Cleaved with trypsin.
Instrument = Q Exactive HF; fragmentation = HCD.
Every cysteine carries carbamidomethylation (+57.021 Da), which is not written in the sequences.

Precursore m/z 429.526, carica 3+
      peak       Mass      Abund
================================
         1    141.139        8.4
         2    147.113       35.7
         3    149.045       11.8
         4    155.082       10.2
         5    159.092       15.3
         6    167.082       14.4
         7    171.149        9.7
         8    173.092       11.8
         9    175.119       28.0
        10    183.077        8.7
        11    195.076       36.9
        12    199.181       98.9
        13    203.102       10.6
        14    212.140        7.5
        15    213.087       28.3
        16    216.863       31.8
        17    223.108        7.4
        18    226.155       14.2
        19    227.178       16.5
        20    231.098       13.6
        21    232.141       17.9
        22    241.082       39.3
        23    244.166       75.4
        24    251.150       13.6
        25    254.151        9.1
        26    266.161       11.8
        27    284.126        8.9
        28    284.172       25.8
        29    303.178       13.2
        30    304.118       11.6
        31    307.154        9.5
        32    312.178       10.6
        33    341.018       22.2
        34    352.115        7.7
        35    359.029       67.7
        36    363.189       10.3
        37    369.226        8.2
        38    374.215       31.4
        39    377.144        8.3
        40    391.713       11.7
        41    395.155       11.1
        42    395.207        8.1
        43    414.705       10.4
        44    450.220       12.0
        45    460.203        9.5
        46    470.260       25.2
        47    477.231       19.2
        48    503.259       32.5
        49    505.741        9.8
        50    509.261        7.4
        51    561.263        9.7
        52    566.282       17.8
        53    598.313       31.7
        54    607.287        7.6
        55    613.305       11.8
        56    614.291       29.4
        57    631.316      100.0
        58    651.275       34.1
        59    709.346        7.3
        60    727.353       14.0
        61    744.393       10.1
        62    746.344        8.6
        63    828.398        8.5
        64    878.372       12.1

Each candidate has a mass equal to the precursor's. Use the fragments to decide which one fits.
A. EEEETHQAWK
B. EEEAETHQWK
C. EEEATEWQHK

C
Matched b and y ions per candidate: 2 for A, 5 for B and 7 for C.

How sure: 0.99
Assigned peaks: 147.113: y_1, 284.172: y_2, 598.313: y_4, 727.353: y_5, 828.398: y_6, 414.705: y_6^2, 450.220: y_7^2, 266.161: y_2-H2O, 395.207: y_3-NH3, 709.346: y_5-H2O, 505.741: y_8-H2O^2, 241.082: b_2-H2O, 231.098: a_2, 159.092: immonium W